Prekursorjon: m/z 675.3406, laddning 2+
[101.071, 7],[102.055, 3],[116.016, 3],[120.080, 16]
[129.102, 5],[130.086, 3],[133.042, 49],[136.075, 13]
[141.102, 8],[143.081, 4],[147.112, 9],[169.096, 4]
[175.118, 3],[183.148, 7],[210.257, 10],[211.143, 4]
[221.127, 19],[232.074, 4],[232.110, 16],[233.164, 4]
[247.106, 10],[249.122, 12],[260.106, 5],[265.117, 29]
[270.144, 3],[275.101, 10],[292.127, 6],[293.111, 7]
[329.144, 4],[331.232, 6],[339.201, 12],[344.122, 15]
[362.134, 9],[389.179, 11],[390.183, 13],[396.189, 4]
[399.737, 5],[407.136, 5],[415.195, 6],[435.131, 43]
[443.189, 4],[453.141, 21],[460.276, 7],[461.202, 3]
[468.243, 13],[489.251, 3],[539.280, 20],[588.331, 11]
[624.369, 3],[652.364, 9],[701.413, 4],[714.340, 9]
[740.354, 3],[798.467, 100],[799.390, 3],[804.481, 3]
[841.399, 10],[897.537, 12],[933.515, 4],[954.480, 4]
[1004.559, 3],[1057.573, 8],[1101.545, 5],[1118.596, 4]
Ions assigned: 101.07: immonium Q | 120.08: immonium F | 129.10: y(1)-H2O | 130.09: y(1)-NH3 | 136.08: immonium Y | 147.11: y(1) | 221.13: a(2) | 249.12: b(2) | 396.19: b(3) | 740.35: y(6) | 841.40: y(7) | 954.48: y(8) | 1101.55: y(9)
Ranked matches:
  TFFITNYTSQK (0.90)
Modifications: none; Theoretical neutral mass: 1348.6663 Da; Precursor mass error: +0.2 ppm; Explained intensity: 16%; Bond coverage: 5 of 10; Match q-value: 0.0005; Observed mass: 1348.667 Da; Order not shown by the fragments: T1-F2, N6-Q10

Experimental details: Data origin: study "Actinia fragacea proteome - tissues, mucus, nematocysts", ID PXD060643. Sample species: Actinia fragacea. Protease for the digest: trypsin. Instrument = Q Exactive HF.